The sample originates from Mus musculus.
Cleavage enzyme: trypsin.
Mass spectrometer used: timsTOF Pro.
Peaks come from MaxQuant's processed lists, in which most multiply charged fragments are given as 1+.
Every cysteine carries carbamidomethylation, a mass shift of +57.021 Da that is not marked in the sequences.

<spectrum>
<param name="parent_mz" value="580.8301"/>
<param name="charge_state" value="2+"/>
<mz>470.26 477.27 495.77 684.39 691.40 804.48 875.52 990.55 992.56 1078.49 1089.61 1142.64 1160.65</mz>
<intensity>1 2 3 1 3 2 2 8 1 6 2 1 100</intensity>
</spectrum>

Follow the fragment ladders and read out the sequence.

Precursor m/z 580.8301 at 2+ works out to 1159.646 Da neutral mass.

Take water plus a proton (19.018) as the start and read the y series from the C-terminus:
y(n) 477.27: +458.25 = an unresolved gap
y(n) 691.40: +214.13 = a gap (could be L/I + T, in either order)
y(n) 804.48: +113.08 = L/I
y(n) 875.52: +71.04 = A
y(n) 990.55: +115.03 = D
y(n) 1089.61: +99.06 = V
From: last y ion; to: whole peptide (MH+); difference: 71.04 = A

b ions read from the N-terminal end; the starting point is a proton (1.007):
b(n) 470.26: +469.25 = an unresolved gap
b(n) 684.39: +214.13 = a gap (could be L/I + T, in either order)
Beyond the last b ion, up to the whole peptide (MH+, less water): 458.25 = an unresolved gap

That gives AVDAL[214.13][458.25]; these steps do not settle the rest. Any L could be I.

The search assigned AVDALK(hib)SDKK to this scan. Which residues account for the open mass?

214.13 = K(hib) (calculated 214.132)
458.25 = SDKK (calculated 458.249)
The whole peptide comes to 1159.645 Da, against 1159.646 measured.

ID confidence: fairly high, 90%
Assigned peaks: 477.27 is y4 | 691.40 is y5 | 804.48 is y6 | 875.52 is y7 | 990.55 is y8 | 495.77 is y8^2 | 1089.61 is y9 | 470.26 is b5 | 684.39 is b6 | 1160.65 is prec